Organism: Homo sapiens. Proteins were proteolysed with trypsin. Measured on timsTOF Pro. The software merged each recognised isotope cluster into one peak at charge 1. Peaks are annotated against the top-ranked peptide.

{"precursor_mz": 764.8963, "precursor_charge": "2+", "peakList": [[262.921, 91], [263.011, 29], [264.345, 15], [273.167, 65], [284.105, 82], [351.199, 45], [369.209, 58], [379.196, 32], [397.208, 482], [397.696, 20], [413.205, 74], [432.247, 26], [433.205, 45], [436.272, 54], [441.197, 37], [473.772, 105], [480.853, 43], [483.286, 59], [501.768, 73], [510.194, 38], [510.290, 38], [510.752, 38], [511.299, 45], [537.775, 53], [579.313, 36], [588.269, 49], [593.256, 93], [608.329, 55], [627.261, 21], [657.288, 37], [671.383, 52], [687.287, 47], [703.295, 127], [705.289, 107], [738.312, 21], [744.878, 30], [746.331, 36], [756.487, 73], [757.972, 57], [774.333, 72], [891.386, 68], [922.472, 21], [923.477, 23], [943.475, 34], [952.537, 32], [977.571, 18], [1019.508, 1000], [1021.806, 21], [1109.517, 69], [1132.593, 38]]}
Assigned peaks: 379.196: b4-H2O; 397.208: b4; 432.247: y4; 441.197: internal-PDEV; 510.290: b5; 579.313: y5; 588.269: internal-PDEVF; 703.295: internal-PDEVFD; 1019.508: y9; 1132.593: y10
Putative IDs:
- [Gln->pyro-Glu]-QATLIPDEVFDAVK (prob. 0.90)
Mods: cyclisation to pyroglutamate on the N-terminus
Elemental formula: C70H109N15O23
Monoisotopic mass: 1527.7821 Da
Intensity explained: 48%
Backbone bonds with an ion: 4 of 13
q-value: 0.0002
Species: Homo sapiens
Measured neutral mass: 1527.778 Da
Stretches of unproven order: Q1-L4, P6-V9, D11-K14